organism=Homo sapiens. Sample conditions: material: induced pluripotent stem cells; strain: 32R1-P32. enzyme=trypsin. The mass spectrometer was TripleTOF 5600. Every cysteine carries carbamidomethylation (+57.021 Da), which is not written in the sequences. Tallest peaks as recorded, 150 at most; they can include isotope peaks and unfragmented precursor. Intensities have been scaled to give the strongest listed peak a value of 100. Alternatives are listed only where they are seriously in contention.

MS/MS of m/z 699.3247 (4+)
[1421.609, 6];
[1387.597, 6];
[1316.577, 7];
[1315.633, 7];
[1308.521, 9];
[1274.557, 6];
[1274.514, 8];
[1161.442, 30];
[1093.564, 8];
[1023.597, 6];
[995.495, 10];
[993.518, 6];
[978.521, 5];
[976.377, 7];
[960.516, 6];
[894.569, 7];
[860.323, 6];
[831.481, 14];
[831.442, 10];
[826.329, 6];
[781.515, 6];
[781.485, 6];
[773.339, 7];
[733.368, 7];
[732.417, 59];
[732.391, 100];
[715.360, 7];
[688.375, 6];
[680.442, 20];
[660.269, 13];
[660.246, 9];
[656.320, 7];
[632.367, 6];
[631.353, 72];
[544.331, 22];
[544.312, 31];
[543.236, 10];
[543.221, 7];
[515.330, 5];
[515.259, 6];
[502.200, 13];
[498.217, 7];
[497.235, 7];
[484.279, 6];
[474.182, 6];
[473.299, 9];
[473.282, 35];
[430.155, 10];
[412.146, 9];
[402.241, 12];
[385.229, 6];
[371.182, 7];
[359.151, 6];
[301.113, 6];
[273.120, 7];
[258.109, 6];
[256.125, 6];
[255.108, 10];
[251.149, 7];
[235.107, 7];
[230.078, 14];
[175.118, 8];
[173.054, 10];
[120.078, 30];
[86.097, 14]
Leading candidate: GDGAELIWDKDDPSAMDFVTSAANLR
Match probability: 99%
Next best: none found
Mass error: -7.8 ppm
Cleavages seen: 15 of 25
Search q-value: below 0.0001
Protein match: SUMO-activating enzyme subunit 2 (UBA2, Q9UBT2)
Precursor neutral mass: 2793.270 Da
Stretches of unproven order: G1-D2, W8-M16, N24-L25
Identified fragments:
86.097 → L/I immonium
120.078 → F immonium
173.054 → b2
175.118 → y1
230.078 → b3
258.109 → int. GAE
273.120 → a4
301.113 → b4
402.241 → y3
412.146 → b5-H2O
430.155 → b5
473.282 → y4
474.182 → int. DKDD
543.236 → b6
544.312 → y5
631.353 → y6
656.320 → b7
715.360 → y7-NH3
732.391 → y7
831.481 → y8
960.516 → y9-H2O
978.521 → y9
1093.564 → y10